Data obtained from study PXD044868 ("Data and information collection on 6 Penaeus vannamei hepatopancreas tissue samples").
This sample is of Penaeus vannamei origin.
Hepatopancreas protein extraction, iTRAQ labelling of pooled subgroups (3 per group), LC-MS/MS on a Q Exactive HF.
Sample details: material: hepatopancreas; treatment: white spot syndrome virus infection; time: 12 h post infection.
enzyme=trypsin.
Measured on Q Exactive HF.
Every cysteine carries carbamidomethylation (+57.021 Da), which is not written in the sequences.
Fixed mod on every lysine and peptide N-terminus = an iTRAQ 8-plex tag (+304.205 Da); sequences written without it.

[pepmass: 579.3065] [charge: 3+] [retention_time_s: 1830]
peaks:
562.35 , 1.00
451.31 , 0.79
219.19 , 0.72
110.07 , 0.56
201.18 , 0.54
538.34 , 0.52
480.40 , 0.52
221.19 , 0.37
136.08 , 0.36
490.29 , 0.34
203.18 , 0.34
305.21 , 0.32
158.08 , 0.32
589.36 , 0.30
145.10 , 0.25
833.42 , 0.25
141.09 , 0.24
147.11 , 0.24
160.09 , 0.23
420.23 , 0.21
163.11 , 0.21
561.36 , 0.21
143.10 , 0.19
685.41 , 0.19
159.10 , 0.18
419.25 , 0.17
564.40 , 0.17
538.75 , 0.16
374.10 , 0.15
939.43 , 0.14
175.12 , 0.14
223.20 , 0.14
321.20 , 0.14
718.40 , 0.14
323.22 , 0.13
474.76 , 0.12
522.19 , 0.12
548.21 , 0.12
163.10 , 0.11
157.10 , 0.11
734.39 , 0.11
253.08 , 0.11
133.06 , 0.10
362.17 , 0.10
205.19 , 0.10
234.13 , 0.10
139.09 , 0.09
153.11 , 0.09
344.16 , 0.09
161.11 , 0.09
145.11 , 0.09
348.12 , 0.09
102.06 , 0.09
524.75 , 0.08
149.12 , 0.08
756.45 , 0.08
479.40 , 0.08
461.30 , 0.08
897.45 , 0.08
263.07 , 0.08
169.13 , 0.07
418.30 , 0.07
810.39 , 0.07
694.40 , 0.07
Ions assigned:
* 451.31 = y1 +K
* 538.34 = y2 +S
* 685.41 = y3 +F
* 756.45 = y4 +A
* 419.25 = b1 +N
* 490.29 = b2 +A
* 589.36 = b3 +V
* 718.40 = b4 +E
* 833.42 = b5 +D
* 561.36 = a3
* 102.06 = imm. E
* 305.21 = intact tag
Suggested sequence: NAVEDM[Oxidation]AFSK
Probability: 99%
Not ruled out: none
Elemental formula: C61[13C]14H122N18[15N]2O24S
Precursor mass error: -5.5 ppm
Cleavage: one end was not made by the enzyme
Residues the ladder does not order: none